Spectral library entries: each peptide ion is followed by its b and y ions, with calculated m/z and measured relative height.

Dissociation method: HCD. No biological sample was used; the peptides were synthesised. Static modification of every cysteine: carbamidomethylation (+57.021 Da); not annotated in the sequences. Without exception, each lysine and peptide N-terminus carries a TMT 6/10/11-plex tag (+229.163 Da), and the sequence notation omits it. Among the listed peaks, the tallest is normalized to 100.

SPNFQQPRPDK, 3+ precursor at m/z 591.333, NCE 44
1) m=294.681 h=8 (y3++)
2) m=317.202 h=100 (b1)
3) m=372.732 h=2 (y4++)
4) m=376.276 h=92 (y1)
5) m=421.258 h=16 (y5++)
6) m=485.288 h=4 (y6++)
7) m=491.303 h=13 (y2)
8) m=528.298 h=71 (b3)
9) m=549.317 h=3 (y7++)
10) m=588.355 h=82 (y3)
11) m=592.822 h=8 (b8++)
12) m=622.851 h=6 (y8++)
13) m=675.366 h=26 (b4)
14) m=679.873 h=5 (y9++)
15) m=698.862 h=15 (b10++)
16) m=728.399 h=46 (y10++)
17) m=803.425 h=19 (b5)
18) m=841.509 h=6 (y5)
19) m=931.484 h=10 (b6)
20) m=1028.536 h=2 (b7)
21) m=1097.626 h=2 (y7)
22) m=1244.695 h=1 (y8)

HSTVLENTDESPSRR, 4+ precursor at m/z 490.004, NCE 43
1) m=175.119 h=100 (y1)
2) m=184.118 h=31 (b1++)
3) m=227.634 h=14 (b2++)
4) m=258.156 h=17 (y4++)
5) m=278.158 h=17 (b3++)
6) m=301.672 h=54 (y5++)
7) m=331.220 h=7 (y2)
8) m=366.193 h=84 (y6++)
9) m=367.229 h=91 (b1)
10) m=423.707 h=14 (y7++)
11) m=454.261 h=58 (b2)
12) m=474.231 h=18 (y8++)
13) m=515.305 h=12 (y4)
14) m=531.252 h=51 (y9++)
15) m=555.309 h=88 (b3)
16) m=595.773 h=44 (y10++)
17) m=602.337 h=11 (y5)
18) m=652.315 h=45 (y11++)
19) m=654.377 h=39 (b4)
20) m=701.850 h=6 (y12++)
21) m=731.379 h=7 (y6)
22) m=767.461 h=7 (b5)

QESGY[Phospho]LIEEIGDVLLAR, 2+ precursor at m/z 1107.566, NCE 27
1) m=175.119 h=35 (y1)
2) m=246.156 h=18 (y2)
3) m=358.229 h=45 (b1)
4) m=359.240 h=21 (y3)
5) m=472.324 h=20 (y4)
6) m=487.271 h=55 (b2)
7) m=571.393 h=100 (y5)
8) m=574.303 h=26 (b3)
9) m=631.325 h=6 (b4)
10) m=686.420 h=8 (y6)
11) m=743.441 h=35 (y7)
12) m=856.525 h=33 (y8)
13) m=874.355 h=16 (b5)
14) m=985.568 h=25 (y9)
15) m=987.439 h=17 (b6)
16) m=1100.523 h=38 (b7)
17) m=1114.610 h=19 (y10)
18) m=1227.694 h=11 (y11)
19) m=1229.565 h=24 (b8)
20) m=1340.778 h=9 (y12)
21) m=1358.608 h=22 (b9)
22) m=1640.829 h=10 (y14)
23) m=1643.740 h=38 (b12)
24) m=1727.862 h=18 (y15)
25) m=1742.809 h=7 (b13)
26) m=1855.893 h=8 (b14)
27) m=1856.904 h=10 (y16)
28) m=1968.977 h=5 (b15)

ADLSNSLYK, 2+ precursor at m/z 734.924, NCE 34
1) m=301.207 h=29 (b1)
2) m=376.276 h=54 (y1)
3) m=416.234 h=100 (b2)
4) m=529.318 h=17 (b3)
5) m=539.339 h=28 (y2)
6) m=616.350 h=11 (b4)
7) m=652.423 h=10 (y3)
8) m=730.393 h=11 (b5)
9) m=739.455 h=11 (y4)
10) m=817.425 h=13 (b6)
11) m=853.498 h=7 (y5)
12) m=930.509 h=11 (b7)
13) m=940.530 h=12 (y6)
14) m=1053.614 h=12 (y7)
15) m=1093.573 h=7 (b8)
16) m=1168.641 h=6 (y8)

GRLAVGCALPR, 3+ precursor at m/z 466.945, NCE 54
1) m=175.119 h=100 (y1)
2) m=193.132 h=2 (y3++)
3) m=222.150 h=68 (b2++)
4) m=272.172 h=74 (y2)
5) m=278.692 h=7 (b3++)
6) m=287.192 h=28 (b1)
7) m=314.211 h=21 (b4++)
8) m=363.745 h=11 (b5++)
9) m=385.256 h=16 (y3)
10) m=392.256 h=39 (b6++)
11) m=443.293 h=11 (b2)
12) m=456.293 h=33 (y4)
13) m=472.271 h=28 (b7++)
14) m=507.789 h=2 (b8++)
15) m=556.377 h=4 (b3)
16) m=616.324 h=9 (y5)
17) m=627.414 h=5 (b4)
18) m=673.345 h=32 (y6)
19) m=726.482 h=4 (b5)
20) m=772.413 h=9 (y7)
21) m=783.504 h=5 (b6)
22) m=843.451 h=9 (y8)
23) m=943.534 h=5 (b7)
24) m=956.535 h=4 (y9)

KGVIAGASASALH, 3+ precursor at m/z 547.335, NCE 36
1) m=156.077 h=100 (y1)
2) m=269.161 h=11 (y2)
3) m=322.728 h=2 (b2++)
4) m=340.198 h=1 (y3)
5) m=372.263 h=9 (b3++)
6) m=428.805 h=7 (b4++)
7) m=464.323 h=8 (b5++)
8) m=492.834 h=12 (b6++)
9) m=528.352 h=21 (b7++)
10) m=571.869 h=33 (b8++)
11) m=607.387 h=30 (b9++)
12) m=650.903 h=48 (b10++)
13) m=686.422 h=13 (b11++)
14) m=713.358 h=1 (y8)
15) m=742.964 h=5 (b12++)
16) m=784.395 h=1 (y9)
17) m=856.602 h=2 (b4)
18) m=927.639 h=1 (b5)
19) m=1055.698 h=2 (b7)
20) m=1371.836 h=1 (b11)